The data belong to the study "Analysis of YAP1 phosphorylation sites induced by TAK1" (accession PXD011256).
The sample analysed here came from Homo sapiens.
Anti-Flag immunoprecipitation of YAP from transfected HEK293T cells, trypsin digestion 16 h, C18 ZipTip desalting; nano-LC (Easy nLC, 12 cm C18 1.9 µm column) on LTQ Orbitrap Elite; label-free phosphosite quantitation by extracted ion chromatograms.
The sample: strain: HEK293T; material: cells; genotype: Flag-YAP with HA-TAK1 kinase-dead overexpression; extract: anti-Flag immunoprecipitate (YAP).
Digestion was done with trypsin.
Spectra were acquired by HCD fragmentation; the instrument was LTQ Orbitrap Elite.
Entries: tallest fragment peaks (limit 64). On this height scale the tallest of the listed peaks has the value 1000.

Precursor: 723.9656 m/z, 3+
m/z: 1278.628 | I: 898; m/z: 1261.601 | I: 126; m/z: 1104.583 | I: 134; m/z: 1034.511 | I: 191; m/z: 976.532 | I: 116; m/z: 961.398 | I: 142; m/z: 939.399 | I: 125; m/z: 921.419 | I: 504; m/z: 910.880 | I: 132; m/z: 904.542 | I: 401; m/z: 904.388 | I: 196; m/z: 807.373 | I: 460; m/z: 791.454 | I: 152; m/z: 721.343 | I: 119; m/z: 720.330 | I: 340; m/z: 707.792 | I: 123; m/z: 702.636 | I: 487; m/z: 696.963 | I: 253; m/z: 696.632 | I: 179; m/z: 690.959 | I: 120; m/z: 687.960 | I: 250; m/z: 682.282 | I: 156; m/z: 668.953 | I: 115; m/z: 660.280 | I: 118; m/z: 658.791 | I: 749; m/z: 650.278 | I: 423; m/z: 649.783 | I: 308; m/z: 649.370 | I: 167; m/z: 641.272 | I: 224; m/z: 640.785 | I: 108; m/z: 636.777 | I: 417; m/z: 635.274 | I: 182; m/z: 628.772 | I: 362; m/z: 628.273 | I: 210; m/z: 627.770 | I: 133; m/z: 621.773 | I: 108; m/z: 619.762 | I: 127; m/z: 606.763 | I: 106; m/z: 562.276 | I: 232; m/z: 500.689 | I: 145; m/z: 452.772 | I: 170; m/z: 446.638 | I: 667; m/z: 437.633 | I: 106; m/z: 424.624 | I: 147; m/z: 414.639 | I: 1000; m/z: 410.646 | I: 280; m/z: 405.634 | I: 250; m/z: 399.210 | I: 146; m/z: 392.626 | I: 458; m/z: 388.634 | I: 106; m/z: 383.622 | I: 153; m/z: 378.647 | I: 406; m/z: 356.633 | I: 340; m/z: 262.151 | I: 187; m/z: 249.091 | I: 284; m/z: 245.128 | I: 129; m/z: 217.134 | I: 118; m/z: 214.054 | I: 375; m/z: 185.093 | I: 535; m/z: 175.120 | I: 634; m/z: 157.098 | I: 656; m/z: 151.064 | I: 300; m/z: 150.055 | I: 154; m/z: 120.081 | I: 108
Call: TM(+15.99)TTNSSDPFLNSGTYHSR with a calcium ion in place of two protons (+37.947 Da) (unlocalised), probability 90%
Protein: Transcriptional coactivator YAP1 (YAP1, P46937); Residues: 376-394; Protein's organism: Homo sapiens; Measured neutral mass: 2168.875 Da
Explained peaks:
175.120  y1
262.151  y2
399.210  y3
562.276  y4
807.373  y7
921.419  y8
1034.511  y9
1278.628  y11
910.880  y16²⁺
961.398  y17²⁺
641.272  y17³⁺
249.091  b2
245.128  y2-NH3
904.388  y8-NH3
1261.601  y11-NH3
707.792  y12-NH3²⁺
185.093  b2-CH4SO
702.636  p-CH4SO³⁺
120.081  imm. F